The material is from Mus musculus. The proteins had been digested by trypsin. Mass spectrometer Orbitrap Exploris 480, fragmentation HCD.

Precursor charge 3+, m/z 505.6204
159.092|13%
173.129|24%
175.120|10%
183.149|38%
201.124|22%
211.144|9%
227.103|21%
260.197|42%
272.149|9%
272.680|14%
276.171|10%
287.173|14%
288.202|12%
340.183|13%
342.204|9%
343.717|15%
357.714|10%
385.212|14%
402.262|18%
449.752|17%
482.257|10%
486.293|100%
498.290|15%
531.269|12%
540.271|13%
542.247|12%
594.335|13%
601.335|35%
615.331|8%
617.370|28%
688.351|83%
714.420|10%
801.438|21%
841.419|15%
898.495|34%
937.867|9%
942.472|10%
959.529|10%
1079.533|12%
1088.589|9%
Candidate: FKEVIPISDPELK (very high, 99%)
PTMs: none | Calculated monoisotopic mass: 1513.8392 Da | Share of listed intensity explained: 60% | Backbone bonds with an ion: 6 of 12 | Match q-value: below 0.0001 | From protein: Serine/threonine-protein phosphatase 4 regulatory subunit 3A (Ppp4r3a, Q6P2K6) | Observed mass: 1513.839 Da
What each peak is:
173.129,int IS-CO
183.149,int IP-CO
201.124,int IS
211.144,int IP
227.103,int PE
260.197,y2
276.171,b2
342.204,int EVI
357.714,b6++
449.752,y8++
486.293,y4
617.370,b5
688.351,y6
714.420,b6
801.438,y7
898.495,y8